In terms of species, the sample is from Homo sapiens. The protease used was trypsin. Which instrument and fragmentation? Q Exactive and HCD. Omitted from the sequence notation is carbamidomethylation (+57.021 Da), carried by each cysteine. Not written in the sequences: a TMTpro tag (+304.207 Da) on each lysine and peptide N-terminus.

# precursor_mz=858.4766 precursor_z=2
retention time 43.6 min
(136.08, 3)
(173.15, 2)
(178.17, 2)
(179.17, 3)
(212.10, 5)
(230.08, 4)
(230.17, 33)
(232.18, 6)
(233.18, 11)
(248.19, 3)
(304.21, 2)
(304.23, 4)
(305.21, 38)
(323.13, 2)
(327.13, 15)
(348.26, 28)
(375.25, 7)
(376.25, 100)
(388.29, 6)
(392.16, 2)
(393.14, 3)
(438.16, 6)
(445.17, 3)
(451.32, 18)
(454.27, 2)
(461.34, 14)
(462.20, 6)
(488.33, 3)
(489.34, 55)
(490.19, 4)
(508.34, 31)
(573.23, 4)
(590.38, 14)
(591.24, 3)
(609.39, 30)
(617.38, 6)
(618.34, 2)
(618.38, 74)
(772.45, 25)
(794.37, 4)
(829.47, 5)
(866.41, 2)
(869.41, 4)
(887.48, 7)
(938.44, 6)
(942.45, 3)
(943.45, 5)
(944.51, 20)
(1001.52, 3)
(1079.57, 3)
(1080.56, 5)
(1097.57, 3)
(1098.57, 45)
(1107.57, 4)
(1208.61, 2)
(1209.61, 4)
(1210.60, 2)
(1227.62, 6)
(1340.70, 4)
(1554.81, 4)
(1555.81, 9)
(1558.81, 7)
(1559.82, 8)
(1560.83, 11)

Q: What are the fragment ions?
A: 451.32: y1, 508.34: y2, 609.39: y3, 772.45: y4, 887.48: y5, 1001.52: y6, 1098.57: y7, 1227.62: y8, 1340.70: y9, 376.25: b1, 489.34: b2, 618.38: b3, 829.47: b5, 944.51: b6, 1107.57: b7, 1208.61: b8, 1080.56: y7-H2O, 1209.61: y8-H2O, 1210.60: y8-NH3, 348.26: a1, 461.34: a2, 590.38: a3, 1079.57: a7, 212.10: int(PN), 230.08: int(ND), 327.13: int(PND), 393.14: int(NDY), 490.19: int(PNDY), 591.24: int(PNDYT), 136.08: imm(Y), 305.21: whole tag

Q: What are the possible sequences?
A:
* AIEPNDYTGK - 0.99

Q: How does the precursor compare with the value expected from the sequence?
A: Calculated m/z 858.4766 implies an error of 0.0 ppm.